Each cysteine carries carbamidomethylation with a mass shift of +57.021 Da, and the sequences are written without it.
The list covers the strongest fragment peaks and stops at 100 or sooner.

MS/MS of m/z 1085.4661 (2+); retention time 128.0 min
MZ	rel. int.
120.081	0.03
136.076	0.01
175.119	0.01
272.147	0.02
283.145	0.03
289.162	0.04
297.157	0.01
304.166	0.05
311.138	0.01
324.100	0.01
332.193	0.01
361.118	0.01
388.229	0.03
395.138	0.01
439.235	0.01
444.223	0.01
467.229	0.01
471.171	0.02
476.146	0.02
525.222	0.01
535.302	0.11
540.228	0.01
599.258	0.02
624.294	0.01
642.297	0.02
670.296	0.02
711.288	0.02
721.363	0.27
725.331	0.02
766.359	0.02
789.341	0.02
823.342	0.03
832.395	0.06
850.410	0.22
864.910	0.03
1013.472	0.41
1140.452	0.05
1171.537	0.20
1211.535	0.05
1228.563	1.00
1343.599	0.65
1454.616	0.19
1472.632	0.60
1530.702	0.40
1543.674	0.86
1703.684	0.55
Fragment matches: 175.119 -> y(1) +R, 289.162 -> y(3) +GG, 388.229 -> y(4) +V, 535.302 -> y(5) +F, 721.363 -> y(7) +GE, 850.410 -> y(8) +E, 1013.472 -> y(9) +Y, 1171.537 -> y(11) +SA, 1228.563 -> y(12) +G, 1343.599 -> y(13) +D, 1472.632 -> y(14) +E, 1543.674 -> y(15) +A, 1703.684 -> y(16) +C, 304.166 -> b(3) +GVF, 467.229 -> b(4) +Y, 832.395 -> y(8)-H2O, 1211.535 -> y(12)-NH3, 1454.616 -> y(14)-H2O, 439.235 -> a(4), 283.145 -> int(FY-CO), 311.138 -> int(FY), 324.100 -> int(YC), 361.118 -> int(CAE), 395.138 -> int(YCA), 471.171 -> int(FYC), 476.146 -> int(CAED), 120.081 -> immonium F, 136.076 -> immonium Y
Call: GVFYCAEDGSAYEGEFVGGR, probability 0.99
Modified residues: only the fixed ones
Molecular formula: C95H132N24O33S
Precursor mass error: +3.1 ppm
Backbone bonds with an ion: 14 of 19
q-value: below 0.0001
Source protein: Membrane occupation and recognition nexus protein MORN1 (BN1205_094520, A0A0F7VBC6)
Protein's organism: Toxoplasma gondii
Measured neutral mass: 2168.918 Da

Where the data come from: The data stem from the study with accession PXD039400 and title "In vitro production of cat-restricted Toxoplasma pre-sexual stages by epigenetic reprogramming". Species in the dataset: Homo sapiens and Toxoplasma gondii RH. Sample conditions: strain: RH AP2XII-1 mAID / AP2XI-2 mAID; material: infected human foreskin fibroblast cells; genotype: AP2XII-1 and AP2XI-2 conditional double knockdown (auxin-inducible degron); treatment: indole-3-acetic acid (AP2 depletion); time: 48 h; medium: DMEM with 10% fetal bovine serum. The digestion used trypsin. Instrument used: Q Exactive HF.